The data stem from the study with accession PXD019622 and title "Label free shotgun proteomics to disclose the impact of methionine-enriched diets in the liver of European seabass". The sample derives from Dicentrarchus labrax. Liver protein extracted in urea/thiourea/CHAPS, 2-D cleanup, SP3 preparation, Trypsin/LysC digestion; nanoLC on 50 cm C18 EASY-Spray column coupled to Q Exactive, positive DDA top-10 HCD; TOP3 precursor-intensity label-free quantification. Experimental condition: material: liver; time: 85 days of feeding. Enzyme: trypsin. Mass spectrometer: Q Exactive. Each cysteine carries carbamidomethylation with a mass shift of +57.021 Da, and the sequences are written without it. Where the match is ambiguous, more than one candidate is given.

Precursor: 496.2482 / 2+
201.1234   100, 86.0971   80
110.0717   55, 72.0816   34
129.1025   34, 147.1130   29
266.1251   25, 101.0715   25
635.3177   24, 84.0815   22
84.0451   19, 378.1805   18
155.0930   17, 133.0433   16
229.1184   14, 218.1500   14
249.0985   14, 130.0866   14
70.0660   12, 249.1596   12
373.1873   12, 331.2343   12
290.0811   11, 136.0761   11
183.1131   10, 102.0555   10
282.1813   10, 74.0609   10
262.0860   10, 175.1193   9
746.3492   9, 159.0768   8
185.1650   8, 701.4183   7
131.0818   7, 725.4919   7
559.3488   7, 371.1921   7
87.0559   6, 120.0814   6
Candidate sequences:
- DIQSGICAK (confidence 0.99)
PTMs: only the fixed ones
Elemental formula: C40H70N12O15S
Mass error: +1.4 ppm
Bond coverage: 5 of 8
From protein: Malate dehydrogenase (LOC127352788, A0A8C4IFI1)
Protein's organism: Dicentrarchus labrax
Measured neutral mass: 990.482 Da
Residues the ladder does not order: D1-I2, S4-I6
Peak labels: 147.1130 = y1 +K, 218.1500 = y2 +A, 378.1805 = y3 +C, 635.3177 = y6 +SGI, 229.1184 = b2 +DI, 129.1025 = y1-18, 130.0866 = y1-17, 746.3492 = y7-17, 373.1873 = y7-18^2+, 201.1234 = a2, 84.0451 = imm Q-17, 84.0815 = imm K-17, 86.0971 = imm L/I, 101.0715 = imm Q, 133.0433 = imm C(cam)